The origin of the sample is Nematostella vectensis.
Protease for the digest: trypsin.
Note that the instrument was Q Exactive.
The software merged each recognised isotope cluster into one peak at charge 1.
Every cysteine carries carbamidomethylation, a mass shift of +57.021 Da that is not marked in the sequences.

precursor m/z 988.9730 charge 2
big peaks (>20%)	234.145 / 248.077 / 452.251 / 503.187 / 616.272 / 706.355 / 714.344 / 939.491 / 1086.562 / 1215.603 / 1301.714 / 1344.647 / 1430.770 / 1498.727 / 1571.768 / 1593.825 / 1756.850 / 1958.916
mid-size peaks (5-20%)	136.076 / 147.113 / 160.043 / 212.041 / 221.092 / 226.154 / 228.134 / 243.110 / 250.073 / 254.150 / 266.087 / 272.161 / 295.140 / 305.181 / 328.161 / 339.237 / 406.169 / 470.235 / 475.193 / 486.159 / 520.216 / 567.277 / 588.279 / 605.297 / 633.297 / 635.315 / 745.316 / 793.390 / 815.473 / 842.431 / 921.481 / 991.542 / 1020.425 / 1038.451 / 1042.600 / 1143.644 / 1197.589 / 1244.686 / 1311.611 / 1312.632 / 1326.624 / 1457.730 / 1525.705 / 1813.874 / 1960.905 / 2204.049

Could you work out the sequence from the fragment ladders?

The precursor m/z of 988.9730 at charge 2+ translates to a neutral mass of 1975.931 Da.

For the y series, read from the C-terminus and start from water plus a proton (19.018):
y1 147.113: +128.095 = K
y2 234.145: +87.032 = S
y3 305.181: +71.036 = A
y4 452.251: +147.070 = F
y5 567.277: +115.026 = D
y6 714.344: +147.067 = F
y8 939.491: +225.147 = a gap that could be K + P
y9 1086.562: +147.071 = F
y10 1215.603: +129.041 = E
y11 1344.647: +129.044 = E
y12 1457.730: +113.083 = L/I
y13 1571.768: +114.038 = N
y15 1756.850: +185.082 = a gap that could be A + N, or G + Q
y16 1813.874: +57.024 = G
Remaining mass between the last y ion and MH+: 163.06 = Y

b series, read from the N-terminus, starting from a proton (1.007):
b2 221.092: +220.085 = a gap that could be G + Y
b4 406.169: +185.077 = a gap that could be A + N, or G + Q
b5 520.216: +114.047 = N
b6 633.297: +113.081 = L/I
b 1038.451: +405.154 = a gap (residues unknown)
b 1525.705: +487.254 = a gap (residues unknown)

Combined: YG{185.077}NLEEF{225.147}FDFASK. These steps give only the mass of each gap. L = Leu or Ile.

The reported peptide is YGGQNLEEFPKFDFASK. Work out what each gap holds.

GQ weighs 185.080, for the gap of 185.077.
PK weighs 225.148, for the gap of 225.147.
Whole peptide: calculated 1975.932 Da, measured 1975.931.

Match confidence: 99%
Matched peaks: 147.113 [y(1)], 234.145 [y(2)], 305.181 [y(3)], 452.251 [y(4)], 567.277 [y(5)], 714.344 [y(6)], 939.491 [y(8)], 1086.562 [y(9)], 1215.603 [y(10)], 1344.647 [y(11)], 1457.730 [y(12)], 1571.768 [y(13)], 1756.850 [y(15)], 1813.874 [y(16)], 221.092 [b(2)], 406.169 [b(4)], 520.216 [b(5)], 633.297 [b(6)], 1038.451 [b(9)], 1525.705 [b(13)], 921.481 [y(8)-H2O], 1197.589 [y(10)-H2O], 1326.624 [y(11)-H2O], 503.187 [b(5)-NH3], 616.272 [b(6)-NH3], 745.316 [b(7)-NH3], 226.154 [int. PK], 228.134 [int. NL], 243.110 [int. QN], 635.315 [int. PKFDF], 706.355 [int. PKFDFA], 136.076 [Imm-Y]